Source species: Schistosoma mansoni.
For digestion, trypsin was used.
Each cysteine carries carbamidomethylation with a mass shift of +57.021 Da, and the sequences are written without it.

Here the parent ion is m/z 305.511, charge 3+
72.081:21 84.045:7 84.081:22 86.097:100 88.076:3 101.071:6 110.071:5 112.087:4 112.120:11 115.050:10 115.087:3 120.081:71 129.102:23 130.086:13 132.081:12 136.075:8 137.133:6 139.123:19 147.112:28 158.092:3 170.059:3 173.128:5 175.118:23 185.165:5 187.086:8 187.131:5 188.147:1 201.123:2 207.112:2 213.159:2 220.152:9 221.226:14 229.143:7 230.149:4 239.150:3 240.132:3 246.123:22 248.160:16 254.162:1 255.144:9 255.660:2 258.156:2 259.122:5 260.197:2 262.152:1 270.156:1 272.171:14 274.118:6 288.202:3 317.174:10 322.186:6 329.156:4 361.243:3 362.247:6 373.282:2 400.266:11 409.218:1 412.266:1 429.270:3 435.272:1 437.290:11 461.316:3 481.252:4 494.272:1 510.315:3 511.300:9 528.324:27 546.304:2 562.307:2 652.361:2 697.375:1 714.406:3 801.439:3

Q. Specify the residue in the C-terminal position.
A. Arginine, written R.

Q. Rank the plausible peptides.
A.
#1 LSWQKPR (99%)

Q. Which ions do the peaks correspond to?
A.
  84.045 Imm-Q-NH3
  84.081 Imm-K-NH3
  86.097 Imm-L/I
  101.071 Imm-Q
  112.087 Imm-R-NH3
  158.092 y1-NH3
  173.128 a2
  175.118 y1
  201.123 b2
  254.162 y2-H2O
  255.144 y2-NH3
  272.171 y2
  322.186 b5++
  400.266 y3
  510.315 y4-H2O
  511.300 y4-NH3
  528.324 y4
  697.375 y5-NH3
  714.406 y5
  801.439 y6

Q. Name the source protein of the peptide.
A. non-specific serine/threonine protein kinase (A0A5K4ELN3), residues 2887 to 2893 (not unique: other genes encoding it, 1).

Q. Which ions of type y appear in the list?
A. y1, y2, y3, y4, y5 and y6.